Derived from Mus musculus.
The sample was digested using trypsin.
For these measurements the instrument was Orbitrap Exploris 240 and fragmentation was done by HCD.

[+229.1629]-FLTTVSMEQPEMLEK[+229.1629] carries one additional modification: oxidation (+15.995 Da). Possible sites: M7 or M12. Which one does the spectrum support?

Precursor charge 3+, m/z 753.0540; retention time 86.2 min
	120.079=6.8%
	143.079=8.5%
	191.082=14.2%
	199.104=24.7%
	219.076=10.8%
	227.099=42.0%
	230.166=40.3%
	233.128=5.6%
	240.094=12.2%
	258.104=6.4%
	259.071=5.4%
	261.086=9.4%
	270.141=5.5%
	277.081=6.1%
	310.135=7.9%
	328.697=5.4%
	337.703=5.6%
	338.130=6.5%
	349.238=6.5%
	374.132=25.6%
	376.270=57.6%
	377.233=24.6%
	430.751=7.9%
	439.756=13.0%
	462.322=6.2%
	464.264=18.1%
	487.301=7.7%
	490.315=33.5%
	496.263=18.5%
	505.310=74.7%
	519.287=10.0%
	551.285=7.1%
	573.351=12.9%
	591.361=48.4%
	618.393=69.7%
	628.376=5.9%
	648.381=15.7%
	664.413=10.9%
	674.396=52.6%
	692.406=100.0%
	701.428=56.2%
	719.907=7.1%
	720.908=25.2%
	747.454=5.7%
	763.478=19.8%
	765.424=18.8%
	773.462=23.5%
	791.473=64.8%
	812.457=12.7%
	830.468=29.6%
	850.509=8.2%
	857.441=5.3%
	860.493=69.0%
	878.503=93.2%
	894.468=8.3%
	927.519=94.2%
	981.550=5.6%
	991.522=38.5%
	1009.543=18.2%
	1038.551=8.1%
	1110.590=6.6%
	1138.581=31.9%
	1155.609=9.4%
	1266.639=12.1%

Modification at M12 explains y4 at 765.424, y6 at 991.522 and b8 at 1138.581; modification at M7 does not. [+229.1629]-FLTTVSMEQPEM[+15.9949]LEK[+229.1629], with M12 as the site.

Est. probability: 0.99
Fragment ions: 120.079 = immonium F, 191.082 = int SM-CO, 199.104 = int PE-CO, 219.076 = int SM, 227.099 = int PE, 230.166 = whole tag, 240.094 = int EQ-H2O, 258.104 = int EQ, 259.071 = int EM[+15.9949]-H2O, 261.086 = int ME, 277.081 = int EM[+15.9949], 349.238 = a1, 374.132 = int PEM[+15.9949], 376.270 = y1, 377.233 = b1, 462.322 = a2, 464.264 = y6-CH4SO++, 487.301 = y2-H2O, 490.315 = b2, 496.263 = y6++, 505.310 = y2, 551.285 = y7-H2O++, 573.351 = b3-H2O, 591.361 = b3, 618.393 = y3, 664.413 = a4, 674.396 = b4-H2O, 692.406 = b4, 701.428 = y4-CH4SO, 763.478 = a5, 765.424 = y4, 773.462 = b5-H2O, 791.473 = b5, 830.468 = y5-CH4SO, 850.509 = a6, 860.493 = b6-H2O, 878.503 = b6, 894.468 = y5, 927.519 = y6-CH4SO, 981.550 = a7, 991.522 = y6, 1009.543 = b7, 1110.590 = a8, 1138.581 = b8, 1266.639 = b9